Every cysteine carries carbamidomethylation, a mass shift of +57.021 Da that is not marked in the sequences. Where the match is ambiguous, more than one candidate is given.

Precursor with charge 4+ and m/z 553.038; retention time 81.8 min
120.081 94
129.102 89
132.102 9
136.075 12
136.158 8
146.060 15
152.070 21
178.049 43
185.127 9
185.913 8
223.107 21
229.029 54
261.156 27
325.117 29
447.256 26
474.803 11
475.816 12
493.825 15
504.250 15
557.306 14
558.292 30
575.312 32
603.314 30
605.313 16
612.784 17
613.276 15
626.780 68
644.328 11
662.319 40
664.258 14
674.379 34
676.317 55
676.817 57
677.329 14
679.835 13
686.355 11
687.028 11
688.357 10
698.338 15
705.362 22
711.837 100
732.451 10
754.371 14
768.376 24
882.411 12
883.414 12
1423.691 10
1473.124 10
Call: KEM(ox)SGDVRDAFVAIVQSVKN, good
PTMs: oxidation on M3
Calculated monoisotopic mass: 2208.1209 Da
Bonds covered: 8 of 19
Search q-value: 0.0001
Order not fixed by the main ion series: K1-D6, V7-F11, S17-V18, K19-N20
Assigned peaks: y2 261.16, y4 447.26, y5 575.31, y6 674.38, b6 664.26, b11^2+ 626.78, b12^2+ 676.32, b13^2+ 711.84, b14^2+ 768.38, y5-H2O 557.31, y5-NH3 558.29, int(AI) 185.13, imm. F 120.08, b12^2+ iso1 676.82

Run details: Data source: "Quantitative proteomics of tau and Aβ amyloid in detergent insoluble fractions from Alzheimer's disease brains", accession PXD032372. Organism: Homo sapiens. Experimental condition: material: frontal cortex; clinical group: Alzheimer's disease. enzyme=Lys-N. The instrument in this experiment was Orbitrap Eclipse; ions were fragmented by HCD.